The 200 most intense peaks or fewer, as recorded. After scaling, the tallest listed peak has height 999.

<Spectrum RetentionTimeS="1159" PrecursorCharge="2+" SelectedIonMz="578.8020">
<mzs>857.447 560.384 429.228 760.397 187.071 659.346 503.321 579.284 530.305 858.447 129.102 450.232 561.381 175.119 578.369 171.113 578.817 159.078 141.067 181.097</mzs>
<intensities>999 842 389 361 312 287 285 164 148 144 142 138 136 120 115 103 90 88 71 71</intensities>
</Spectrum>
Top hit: GEIPTEQQVR
Conf.: almost certain, 99%
Formula: C48H81N15O18
Calculated monoisotopic mass: 1155.5884 Da
Precursor error: +0.9 ppm
Matched intensity: 57%
Bond coverage: 6 of 9
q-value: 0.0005
From protein: Citrate synthase (AFUA_5G04230, Q4WEU5)
Residues: 135-144
Peptide ends: one end was not made by the enzyme
Order taken from the database: G1-E2, Q7-V9
Peak labels: 857.45 = y7, 429.23 = y7 2+, 760.40 = y6, 187.07 = b2, 659.35 = y5, 530.31 = y4, 858.45 = y7 M+1, 175.12 = y1, 159.08 = a2

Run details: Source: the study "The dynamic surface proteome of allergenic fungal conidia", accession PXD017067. Experimental condition: material: resting conidia. The protease here was trypsin. Mass spectrometer: Q Exactive.